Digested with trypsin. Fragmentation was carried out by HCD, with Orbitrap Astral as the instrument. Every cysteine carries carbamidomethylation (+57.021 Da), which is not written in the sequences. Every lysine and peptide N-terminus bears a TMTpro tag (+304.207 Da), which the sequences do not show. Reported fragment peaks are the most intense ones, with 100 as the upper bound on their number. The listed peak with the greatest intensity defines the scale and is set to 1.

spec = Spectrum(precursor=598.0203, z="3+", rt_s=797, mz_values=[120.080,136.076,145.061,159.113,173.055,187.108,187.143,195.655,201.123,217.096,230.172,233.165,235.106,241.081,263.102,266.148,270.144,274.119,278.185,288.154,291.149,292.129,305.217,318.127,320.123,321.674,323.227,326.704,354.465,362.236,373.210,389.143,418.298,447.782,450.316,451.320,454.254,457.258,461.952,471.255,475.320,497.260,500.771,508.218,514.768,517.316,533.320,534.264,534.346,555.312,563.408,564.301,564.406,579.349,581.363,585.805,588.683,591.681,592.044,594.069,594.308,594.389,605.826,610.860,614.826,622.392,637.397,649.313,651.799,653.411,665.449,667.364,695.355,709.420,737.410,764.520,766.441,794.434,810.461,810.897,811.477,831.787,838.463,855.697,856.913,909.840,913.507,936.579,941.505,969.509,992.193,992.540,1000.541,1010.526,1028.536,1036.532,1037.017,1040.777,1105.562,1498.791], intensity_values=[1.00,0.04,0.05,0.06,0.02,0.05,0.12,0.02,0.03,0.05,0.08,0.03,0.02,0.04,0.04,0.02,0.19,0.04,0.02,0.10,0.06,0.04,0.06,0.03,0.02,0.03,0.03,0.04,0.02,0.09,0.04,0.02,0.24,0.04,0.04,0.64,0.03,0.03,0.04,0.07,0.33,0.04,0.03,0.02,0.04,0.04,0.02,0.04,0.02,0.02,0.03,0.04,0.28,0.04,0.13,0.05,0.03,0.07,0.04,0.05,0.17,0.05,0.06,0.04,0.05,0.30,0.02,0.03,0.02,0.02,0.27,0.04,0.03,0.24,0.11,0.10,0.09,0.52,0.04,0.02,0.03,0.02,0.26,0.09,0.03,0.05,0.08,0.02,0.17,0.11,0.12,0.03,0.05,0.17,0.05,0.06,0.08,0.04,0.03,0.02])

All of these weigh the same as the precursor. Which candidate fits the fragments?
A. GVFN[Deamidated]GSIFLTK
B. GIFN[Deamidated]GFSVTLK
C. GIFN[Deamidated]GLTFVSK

B fits best.

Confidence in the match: near certain
Fragment ions:
451.320: y_1
564.406: y_2
665.449: y_3
764.520: y_4
362.236: b_1
475.320: b_2
622.392: b_3
737.410: b_4
794.434: b_5
941.505: b_6
1028.536: b_7
1010.526: b_7-H2O
594.389: a_3
709.420: a_4
766.441: a_5
913.507: a_6
1000.541: a_7
145.061: internal N[Deamidated]G-CO
159.113: internal SV-CO
173.055: internal N[Deamidated]G
187.108: internal SV
201.123: internal VT
217.096: internal FS-H2O
235.106: internal FS
263.102: internal FN[Deamidated]
270.144: internal SVT-H2O
274.119: internal GFS-H2O
288.154: internal SVT
292.129: internal GFS
320.123: internal FN[Deamidated]G
120.080: F immonium
305.217: tag ion